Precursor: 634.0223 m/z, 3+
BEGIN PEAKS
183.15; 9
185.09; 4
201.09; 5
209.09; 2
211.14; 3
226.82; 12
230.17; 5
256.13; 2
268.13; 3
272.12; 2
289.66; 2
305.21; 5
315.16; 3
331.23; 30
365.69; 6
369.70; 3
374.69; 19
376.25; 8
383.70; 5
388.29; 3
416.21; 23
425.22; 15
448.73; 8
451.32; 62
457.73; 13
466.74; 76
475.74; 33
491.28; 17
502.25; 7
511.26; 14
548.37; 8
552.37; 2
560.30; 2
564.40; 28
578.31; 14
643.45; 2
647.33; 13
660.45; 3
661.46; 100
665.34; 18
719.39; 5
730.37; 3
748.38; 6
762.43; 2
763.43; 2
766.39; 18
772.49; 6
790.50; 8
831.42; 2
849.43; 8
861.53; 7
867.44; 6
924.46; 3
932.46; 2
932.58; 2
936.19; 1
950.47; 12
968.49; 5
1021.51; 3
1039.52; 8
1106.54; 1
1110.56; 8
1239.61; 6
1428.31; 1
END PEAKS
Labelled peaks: 451.32 [y1] | 564.40 [y2] | 661.46 [y3] | 331.23 [y3++] | 790.50 [y4] | 861.53 [y5] | 932.58 [y6] | 376.25 [b1] | 491.28 [b2] | 578.31 [b3] | 665.34 [b4] | 766.39 [b5] | 867.44 [b6] | 968.49 [b7] | 1039.52 [b8] | 1110.56 [b9] | 1239.61 [b10] | 643.45 [y3-H2O] | 772.49 [y4-H2O] | 560.30 [b3-H2O] | 647.33 [b4-H2O] | 748.38 [b5-H2O] | 849.43 [b6-H2O] | 950.47 [b7-H2O] | 1021.51 [b8-H2O] | 183.15 [internal PL-CO] | 201.09 [internal AE] | 211.14 [internal PL] | 272.12 [internal AAE] | 305.21 [cleaved tag]
Candidate: [+304.2071]-AN[+0.9840]SSTTTAAEPLK[+304.2071]
Confidence: 99%
Modified residues: a TMTpro tag on the N-terminus, deamidation on N2 and a TMTpro tag on K13 | Formula: C69[13C]14H140N16[15N]4O29 | Calculated monoisotopic mass: 1899.0446 Da | Precursor error: +0.2 ppm | Matched intensity: 59% | Backbone bonds with an ion: 12 of 12 | Measured neutral mass: 1899.045 Da | Order taken from the database: none

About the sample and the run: The protease here was trypsin. These spectra were measured on Orbitrap Fusion Lumos.